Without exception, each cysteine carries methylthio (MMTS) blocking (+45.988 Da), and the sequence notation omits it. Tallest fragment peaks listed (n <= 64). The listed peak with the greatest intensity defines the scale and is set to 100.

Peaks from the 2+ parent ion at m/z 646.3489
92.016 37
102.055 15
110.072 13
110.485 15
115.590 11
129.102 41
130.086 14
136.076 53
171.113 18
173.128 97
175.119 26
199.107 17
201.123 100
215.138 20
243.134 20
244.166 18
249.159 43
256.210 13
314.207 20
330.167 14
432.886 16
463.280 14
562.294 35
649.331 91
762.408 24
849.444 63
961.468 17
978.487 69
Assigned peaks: 102.055 [E immonium], 173.128 [a2], 175.119 [y1], 201.123 [b2], 215.138 [internal IE-CO], 243.134 [internal IE], 314.207 [b3], 330.167 [internal IES], 562.294 [y5], 649.331 [y6], 762.408 [y7], 849.444 [y8], 978.487 [y9]
Sequences that fit:
  SLIESISSSNVR (confidence 0.99)
Elemental formula: C53H94N16O21
Theoretical neutral mass: 1290.6779 Da
Precursor mass error: +4.1 ppm
Bond coverage: 7 of 11
Species: Diaphorina citri

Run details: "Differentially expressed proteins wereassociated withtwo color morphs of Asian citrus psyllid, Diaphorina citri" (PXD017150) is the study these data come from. The material is from Diaphorina citri. Protein digestion was performed with trypsin. Instrument = Q Exactive.